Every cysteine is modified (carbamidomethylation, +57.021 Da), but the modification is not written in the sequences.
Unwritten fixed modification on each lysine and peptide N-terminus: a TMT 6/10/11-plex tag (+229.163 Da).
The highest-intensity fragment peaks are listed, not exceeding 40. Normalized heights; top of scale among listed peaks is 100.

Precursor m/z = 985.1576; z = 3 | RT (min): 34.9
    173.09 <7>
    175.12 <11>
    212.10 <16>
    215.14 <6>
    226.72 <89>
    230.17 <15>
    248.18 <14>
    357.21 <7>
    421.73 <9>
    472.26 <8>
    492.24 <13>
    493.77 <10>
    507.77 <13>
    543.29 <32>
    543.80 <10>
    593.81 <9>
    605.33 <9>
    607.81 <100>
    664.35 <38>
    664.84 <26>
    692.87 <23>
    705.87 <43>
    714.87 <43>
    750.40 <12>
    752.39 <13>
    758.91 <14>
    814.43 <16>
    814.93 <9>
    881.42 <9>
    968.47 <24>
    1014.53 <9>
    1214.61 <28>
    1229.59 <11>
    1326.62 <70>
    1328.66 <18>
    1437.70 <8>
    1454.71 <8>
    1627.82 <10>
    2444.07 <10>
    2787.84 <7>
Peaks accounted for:
y1 175.12
y4 492.24
y5 605.33
y6 752.39
y7 881.42
y8 968.47
y10 1229.59
y11 1326.62
y12 1454.71
b4²⁺ 357.21
b5²⁺ 421.73
b6²⁺ 472.26
b7 1014.53
b7²⁺ 507.77
b8²⁺ 543.29
b9 1214.61
b9²⁺ 607.81
b10²⁺ 664.35
b11²⁺ 714.87
b12²⁺ 750.40
b13 1627.82
b13²⁺ 814.43
y12-NH3 1437.70
b11-H2O²⁺ 705.87
TA internal 173.09
PN internal 212.10
LT internal 215.14
tag ion 230.17
b8²⁺ iso1 543.80
b10²⁺ iso1 664.84
b13²⁺ iso1 814.93
ID: RTPEETAAELTAQPNFSEFITSER
Confidence: confident
PTMs: only the fixed ones
Elemental formula: C125[13C]4H202N33[15N]O45
Precursor mass error: -5.4 ppm
Intensity explained: 76%
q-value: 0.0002
Observed mass: 2952.451 Da

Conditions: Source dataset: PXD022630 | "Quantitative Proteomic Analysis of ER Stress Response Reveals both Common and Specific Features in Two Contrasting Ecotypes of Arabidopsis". The sample under study is from Arabidopsis thaliana. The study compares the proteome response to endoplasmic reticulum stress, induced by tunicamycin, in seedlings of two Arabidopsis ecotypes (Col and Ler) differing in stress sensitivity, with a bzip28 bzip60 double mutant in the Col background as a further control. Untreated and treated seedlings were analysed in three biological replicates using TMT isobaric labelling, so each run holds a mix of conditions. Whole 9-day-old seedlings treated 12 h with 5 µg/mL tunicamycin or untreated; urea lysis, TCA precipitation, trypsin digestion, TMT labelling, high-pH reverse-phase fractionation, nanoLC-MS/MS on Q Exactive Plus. Conditions of this sample: material: whole seedlings. The digestion used trypsin. Fragment ions were generated by HCD.